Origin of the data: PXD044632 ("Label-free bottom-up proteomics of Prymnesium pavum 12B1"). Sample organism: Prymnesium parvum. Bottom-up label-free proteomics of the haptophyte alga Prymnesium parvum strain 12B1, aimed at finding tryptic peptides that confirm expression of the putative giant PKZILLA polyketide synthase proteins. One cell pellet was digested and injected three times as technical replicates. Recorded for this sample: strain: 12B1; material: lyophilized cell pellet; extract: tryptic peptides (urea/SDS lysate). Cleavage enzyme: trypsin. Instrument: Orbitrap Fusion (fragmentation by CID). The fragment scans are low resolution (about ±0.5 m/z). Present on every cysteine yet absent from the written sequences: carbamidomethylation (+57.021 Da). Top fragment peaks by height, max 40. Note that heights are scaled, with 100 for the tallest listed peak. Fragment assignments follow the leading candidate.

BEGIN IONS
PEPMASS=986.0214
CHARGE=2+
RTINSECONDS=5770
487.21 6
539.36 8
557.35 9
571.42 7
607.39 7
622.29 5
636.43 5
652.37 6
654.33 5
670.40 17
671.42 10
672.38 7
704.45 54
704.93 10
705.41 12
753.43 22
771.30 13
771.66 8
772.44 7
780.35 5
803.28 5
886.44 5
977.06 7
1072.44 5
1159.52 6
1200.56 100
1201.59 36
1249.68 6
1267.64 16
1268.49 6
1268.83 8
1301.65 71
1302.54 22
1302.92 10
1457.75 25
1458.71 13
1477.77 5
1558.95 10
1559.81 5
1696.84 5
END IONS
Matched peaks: 607.39 is y5, 704.45 is y6 +P, 803.28 is y7 +V, 1200.56 is y11, 1301.65 is y12 +T, 1457.75 is y14 +GV, 1558.95 is y15 +T, 571.42 is b6, 670.40 is b7 +V, 771.30 is b8 +T, 1267.64 is b13, 1477.77 is b15 +PL, 652.37 is b7-H2O, 753.43 is b8-H2O, 1249.68 is b13-H2O, 977.06 is parent-H2O++, 1201.59 is y11 isotope, 1268.49 is b13 isotope, 1302.54 is y12 isotope, 1458.71 is y14 isotope, 1559.81 is y15 isotope
Top candidate: LSLVTGVTPGQDVPLSMEK (near certain)
Precursor error: -5.7 ppm
Bonds covered: 9 of 18
Protein match: valine--tRNA ligase (AB1Y20_012672, A0AB34IJ22)
Location: 644-662
Measured neutral mass: 1970.028 Da
Residues the ladder does not order: L1-V4, P9-D12, S16-K19